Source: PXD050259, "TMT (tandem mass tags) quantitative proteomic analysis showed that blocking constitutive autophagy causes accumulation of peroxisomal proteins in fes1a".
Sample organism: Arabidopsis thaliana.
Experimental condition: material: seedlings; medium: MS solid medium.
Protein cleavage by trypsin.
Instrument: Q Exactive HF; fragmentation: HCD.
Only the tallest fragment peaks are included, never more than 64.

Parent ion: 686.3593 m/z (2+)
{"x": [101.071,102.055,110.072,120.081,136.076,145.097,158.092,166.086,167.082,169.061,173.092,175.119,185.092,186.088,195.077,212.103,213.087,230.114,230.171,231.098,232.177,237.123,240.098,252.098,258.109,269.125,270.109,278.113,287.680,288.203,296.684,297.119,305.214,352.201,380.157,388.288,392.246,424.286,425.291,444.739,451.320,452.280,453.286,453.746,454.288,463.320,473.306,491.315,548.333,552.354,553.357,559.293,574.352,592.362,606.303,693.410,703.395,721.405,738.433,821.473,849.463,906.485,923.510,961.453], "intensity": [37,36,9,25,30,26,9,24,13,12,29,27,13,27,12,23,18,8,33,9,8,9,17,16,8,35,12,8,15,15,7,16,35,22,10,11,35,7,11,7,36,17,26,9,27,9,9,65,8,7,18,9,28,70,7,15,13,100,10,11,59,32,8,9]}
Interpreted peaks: 166.086: y1, 237.123: y2, 392.246: b1, 491.315: b2, 592.362: b3, 721.405: b4, 849.463: b5, 906.485: b6, 473.306: b2-H2O, 574.352: b3-H2O, 703.395: b4-H2O, 463.320: a2, 693.410: a4, 821.473: a5, 101.071: Q immonium, 102.055: E immonium, 120.081: F immonium, 305.214: tag ion
Putative peptide: [TMTpro]-SVTEQGQTAF
Probability correct: 99%
Elemental formula: C53[13C]7H95N13[15N]2O21
Intensity explained: 46%
Backbone bonds with an ion: 8 of 9
Protein match: Methylenetetrahydrofolate reductase (NADH) 1 (MTHFR1, Q9SE60)
Species: Arabidopsis thaliana